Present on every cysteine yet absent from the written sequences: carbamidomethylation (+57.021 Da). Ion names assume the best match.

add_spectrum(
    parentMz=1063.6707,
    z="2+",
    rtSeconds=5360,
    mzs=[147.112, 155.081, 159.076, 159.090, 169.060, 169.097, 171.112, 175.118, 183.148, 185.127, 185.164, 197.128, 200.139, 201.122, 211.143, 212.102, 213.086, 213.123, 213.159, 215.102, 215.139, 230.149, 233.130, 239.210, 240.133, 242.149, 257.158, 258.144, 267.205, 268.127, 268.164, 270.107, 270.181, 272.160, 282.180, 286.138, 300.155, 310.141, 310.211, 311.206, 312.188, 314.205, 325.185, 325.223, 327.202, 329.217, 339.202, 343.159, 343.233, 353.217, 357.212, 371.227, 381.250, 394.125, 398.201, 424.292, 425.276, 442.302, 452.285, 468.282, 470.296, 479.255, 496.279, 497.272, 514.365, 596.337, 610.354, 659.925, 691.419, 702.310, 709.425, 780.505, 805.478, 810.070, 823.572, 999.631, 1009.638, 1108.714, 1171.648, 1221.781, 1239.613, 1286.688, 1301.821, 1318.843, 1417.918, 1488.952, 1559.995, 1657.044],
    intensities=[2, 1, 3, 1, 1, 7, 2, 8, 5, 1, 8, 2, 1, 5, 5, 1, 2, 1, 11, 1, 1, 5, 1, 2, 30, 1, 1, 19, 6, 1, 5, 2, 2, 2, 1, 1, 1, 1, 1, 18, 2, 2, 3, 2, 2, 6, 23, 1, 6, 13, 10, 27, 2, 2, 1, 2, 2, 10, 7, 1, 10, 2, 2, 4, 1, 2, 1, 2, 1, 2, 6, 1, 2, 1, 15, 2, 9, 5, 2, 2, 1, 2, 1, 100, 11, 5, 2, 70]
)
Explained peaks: 175.118 -> y1 +R | 514.365 -> y4 +LIL | 823.572 -> y7 +PLV | 1009.638 -> y9 +GE | 1108.714 -> y10 +V | 1221.781 -> y11 +I | 1318.843 -> y12 +P | 659.925 -> y12^2+ | 1417.918 -> y13 +V | 1488.952 -> y14 +A | 1559.995 -> y15 +A | 780.505 -> y15^2+ | 1657.044 -> y16 +P | 213.159 -> b2 +IV | 314.205 -> b3 +T | 371.227 -> b4 +G | 470.296 -> b5 +V | 709.425 -> b8 +PAA | 1301.821 -> y12-NH3 | 353.217 -> b4-H2O | 452.285 -> b5-H2O | 691.419 -> b8-H2O | 185.164 -> a2 | 343.233 -> a4 | 442.302 -> a5 | 159.076 -> int. TG | 169.097 -> int. PA | 171.112 -> int. AV | 183.148 -> int. PI-CO | 197.128 -> int. VP | 201.122 -> int. VT | 211.143 -> int. PI | 240.133 -> int. PAA | 242.149 -> int. AAV | 258.144 -> int. VTG | 268.127 -> int. VGE-H2O | 268.164 -> int. VPA | 270.181 -> int. IVG | 286.138 -> int. VGE | 310.211 -> int. VPI | 325.185 -> int. GVPA | 339.202 -> int. VPAA | 357.212 -> int. VTGV | 381.250 -> int. AVPI
Top hit: IVTGVPAAVPIVGEPLVLILR (confident, 99%)
Modifications: none
Chemical formula: C101H176N24O25
Monoisotopic mass: 2125.3238 Da
Precursor mass error: +1.4 ppm
Observed mass: 2125.327 Da

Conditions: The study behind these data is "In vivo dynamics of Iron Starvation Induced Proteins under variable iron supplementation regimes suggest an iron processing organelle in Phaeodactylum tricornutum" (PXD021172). The origin of the sample is Phaeodactylum tricornutum. The sample: material: cells. The digesting enzyme was trypsin. What were the spectra measured on? Q Exactive Plus.